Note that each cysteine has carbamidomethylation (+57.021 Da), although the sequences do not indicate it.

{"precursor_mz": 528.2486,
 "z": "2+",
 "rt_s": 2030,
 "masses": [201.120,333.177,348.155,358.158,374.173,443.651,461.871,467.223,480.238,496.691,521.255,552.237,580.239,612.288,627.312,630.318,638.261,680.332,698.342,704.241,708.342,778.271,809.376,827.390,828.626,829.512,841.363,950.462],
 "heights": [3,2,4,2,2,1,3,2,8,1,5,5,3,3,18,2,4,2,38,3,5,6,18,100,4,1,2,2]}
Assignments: 333.177 is y3 +ADK | 480.238 is y4 +F | 627.312 is y5 +F | 698.342 is y6 +A | 827.390 is y7 +E | 358.158 is b3 +DIE | 680.332 is y6-H2O | 809.376 is y7-H2O | 201.120 is a2 | 348.155 is int(EAF)
Assignment: DIEAFFADK, 99%
Formula: C49H70N10O16; Monoisotopic mass: 1054.4971 Da; Precursor mass error: -13.7 ppm; Share of listed intensity explained: 79%; Cleavages seen: 5 of 8; Protein: Aminopeptidase (PDIGIT_LOCUS14916, A0A9W4USV9); Taxon: Periconia digitata; Stretches of unproven order: D1-I2, A7-K9

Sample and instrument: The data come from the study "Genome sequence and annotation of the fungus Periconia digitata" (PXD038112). Sample from Periconia digitata. Conditions of this sample: strain: Y3 (CNCM I-4278); material: mycelium. Proteolytic enzyme: trypsin. Acquisition was done on timsTOF Pro.